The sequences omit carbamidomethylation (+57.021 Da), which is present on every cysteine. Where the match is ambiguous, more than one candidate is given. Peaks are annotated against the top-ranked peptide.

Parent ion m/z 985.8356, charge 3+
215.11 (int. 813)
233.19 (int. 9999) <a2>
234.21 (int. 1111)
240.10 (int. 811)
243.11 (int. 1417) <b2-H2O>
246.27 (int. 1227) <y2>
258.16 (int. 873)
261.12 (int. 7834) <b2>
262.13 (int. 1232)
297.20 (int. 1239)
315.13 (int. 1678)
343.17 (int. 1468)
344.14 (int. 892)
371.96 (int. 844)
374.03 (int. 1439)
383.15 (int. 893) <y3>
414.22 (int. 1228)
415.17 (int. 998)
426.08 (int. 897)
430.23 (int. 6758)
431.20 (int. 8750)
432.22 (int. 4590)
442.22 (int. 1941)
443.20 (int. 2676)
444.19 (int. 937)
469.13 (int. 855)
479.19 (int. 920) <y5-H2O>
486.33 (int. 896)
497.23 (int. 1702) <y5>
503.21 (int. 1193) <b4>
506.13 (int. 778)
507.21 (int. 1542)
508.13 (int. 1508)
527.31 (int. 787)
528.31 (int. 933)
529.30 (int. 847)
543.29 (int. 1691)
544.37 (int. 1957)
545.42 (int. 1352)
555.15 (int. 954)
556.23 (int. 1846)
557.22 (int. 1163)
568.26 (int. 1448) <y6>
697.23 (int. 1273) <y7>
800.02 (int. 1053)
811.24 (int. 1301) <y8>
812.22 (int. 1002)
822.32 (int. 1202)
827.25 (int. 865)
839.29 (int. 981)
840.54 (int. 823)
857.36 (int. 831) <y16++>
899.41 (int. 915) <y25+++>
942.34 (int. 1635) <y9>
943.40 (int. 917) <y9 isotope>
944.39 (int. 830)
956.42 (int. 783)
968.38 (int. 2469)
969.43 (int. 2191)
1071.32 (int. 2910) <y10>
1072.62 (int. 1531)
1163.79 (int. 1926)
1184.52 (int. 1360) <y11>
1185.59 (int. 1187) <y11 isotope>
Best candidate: FIIEQGQEIGKDGKVEIEMNEAGGHVK
P(correct): 99%
Mods: none | Elemental formula: C128H207N35O43S | Precursor error: +1.4 ppm | Cleavages seen: 12 of 26 | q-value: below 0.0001 | From protein: Uncharacterized isomerase YfhB (yfhB, O31570) | Location: 250-276 | Precursor neutral mass: 2954.485 Da

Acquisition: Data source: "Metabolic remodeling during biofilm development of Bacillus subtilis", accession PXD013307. Species: Bacillus subtilis subsp. subtilis NCIB 3610 = ATCC 6051 = DSM 10. Sample details: strain: NCIB 3610; material: pellicle biofilm cells; time: 28 h. Digestion protease: trypsin. Precursors were fragmented using HCD. The fragment scans are low resolution (about ±0.5 m/z).